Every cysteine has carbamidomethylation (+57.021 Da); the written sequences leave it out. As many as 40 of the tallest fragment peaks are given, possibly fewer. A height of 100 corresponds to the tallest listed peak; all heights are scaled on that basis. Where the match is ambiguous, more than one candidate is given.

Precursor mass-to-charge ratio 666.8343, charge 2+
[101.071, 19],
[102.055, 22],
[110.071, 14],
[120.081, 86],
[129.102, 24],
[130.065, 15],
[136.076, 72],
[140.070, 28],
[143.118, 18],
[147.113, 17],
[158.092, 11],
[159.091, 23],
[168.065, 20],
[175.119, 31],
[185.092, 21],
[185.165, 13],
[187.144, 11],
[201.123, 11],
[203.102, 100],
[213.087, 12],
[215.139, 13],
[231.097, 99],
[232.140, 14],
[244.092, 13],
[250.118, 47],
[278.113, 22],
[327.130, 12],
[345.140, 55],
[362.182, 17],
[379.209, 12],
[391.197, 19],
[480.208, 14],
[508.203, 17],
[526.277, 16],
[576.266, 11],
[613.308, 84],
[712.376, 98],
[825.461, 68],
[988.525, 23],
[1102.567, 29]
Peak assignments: 175.119 (y1); 232.140 (y2); 379.209 (y3); 526.277 (y4); 613.308 (y5); 712.376 (y6); 825.461 (y7); 988.525 (y8); 1102.567 (y9); 231.097 (b2); 345.140 (b3); 508.203 (b4); 158.092 (y1-NH3); 362.182 (y3-NH3); 213.087 (b2-H2O); 327.130 (b3-H2O); 203.102 (a2); 480.208 (a4); 244.092 (EN internal); 250.118 (NY-CO internal); 278.113 (NY internal); 391.197 (NYL internal); 102.055 (immonium E); 120.081 (immonium F); 136.076 (immonium Y)
Putative peptide: TENYLVSFFGR
Certainty: 99%
Not ruled out: n/a
Modified residues: none
Molecular formula: C62H89N15O18
Calculated monoisotopic mass: 1331.6510 Da
Error: +2.3 ppm
Intensity explained: 79%
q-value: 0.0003
Order not shown by the fragments: T1-E2

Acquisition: The protein sample was treated with trypsin for digestion. The fragmentation method was HCD, and the measurements were made on Q Exactive.